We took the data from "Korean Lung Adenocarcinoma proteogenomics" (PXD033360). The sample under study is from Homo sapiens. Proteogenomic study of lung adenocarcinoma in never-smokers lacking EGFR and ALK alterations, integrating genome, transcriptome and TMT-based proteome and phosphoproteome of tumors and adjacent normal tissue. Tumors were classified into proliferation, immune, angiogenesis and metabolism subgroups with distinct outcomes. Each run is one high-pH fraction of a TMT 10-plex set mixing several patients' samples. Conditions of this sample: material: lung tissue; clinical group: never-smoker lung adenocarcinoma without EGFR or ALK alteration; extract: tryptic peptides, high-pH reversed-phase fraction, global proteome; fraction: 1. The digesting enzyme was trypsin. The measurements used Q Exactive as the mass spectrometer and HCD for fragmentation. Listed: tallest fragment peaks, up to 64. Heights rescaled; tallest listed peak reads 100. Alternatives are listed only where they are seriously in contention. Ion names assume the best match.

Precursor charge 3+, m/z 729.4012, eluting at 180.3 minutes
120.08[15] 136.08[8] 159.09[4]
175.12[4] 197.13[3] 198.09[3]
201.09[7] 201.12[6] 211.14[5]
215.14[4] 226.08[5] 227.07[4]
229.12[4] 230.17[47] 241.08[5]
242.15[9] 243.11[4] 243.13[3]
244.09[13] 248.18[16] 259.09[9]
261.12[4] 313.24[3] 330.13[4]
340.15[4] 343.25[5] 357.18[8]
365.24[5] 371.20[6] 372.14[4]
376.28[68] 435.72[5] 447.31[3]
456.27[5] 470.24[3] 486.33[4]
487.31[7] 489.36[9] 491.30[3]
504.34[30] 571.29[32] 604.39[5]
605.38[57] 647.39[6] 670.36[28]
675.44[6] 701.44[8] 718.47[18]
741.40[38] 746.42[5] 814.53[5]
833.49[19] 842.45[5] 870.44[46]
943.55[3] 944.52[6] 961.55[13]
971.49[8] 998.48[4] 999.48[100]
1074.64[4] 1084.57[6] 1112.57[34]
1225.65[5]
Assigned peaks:
y1	376.28
y2	504.34
y3	605.38
y4	718.47
y5	833.49
y6	961.55
y7	1074.64
b2	456.27
b3	571.29
b4	670.36
b5	741.40
b6	870.44
b7	999.48
b8	1112.57
b9	1225.65
y2-H2O	486.33
y2-NH3	487.31
y4-NH3	701.44
y6-H2O	943.55
y6-NH3	944.52
a6	842.45
a7	971.49
a8	1084.57
int(IT-H2O)	197.13
int(AE)	201.09
int(DI-CO)	201.12
int(IT)	215.14
int(DI)	229.12
int(EE-H2O)	241.08
int(IQ)	242.15
int(EL)	243.13
int(QD)	244.09
int(EE)	259.09
int(AEE)	330.13
int(IQD)	357.18
cleaved tag	230.17
Top candidate: (tmt)-PEDVAEELIQDITQK(tmt) (prob. 0.99)
Chemical formula: C90[13C]8H162N20[15N]2O33
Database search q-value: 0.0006
From protein: Ezrin (EZR, P15311)
Observed mass: 2185.182 Da
Stretches of unproven order: P1-E2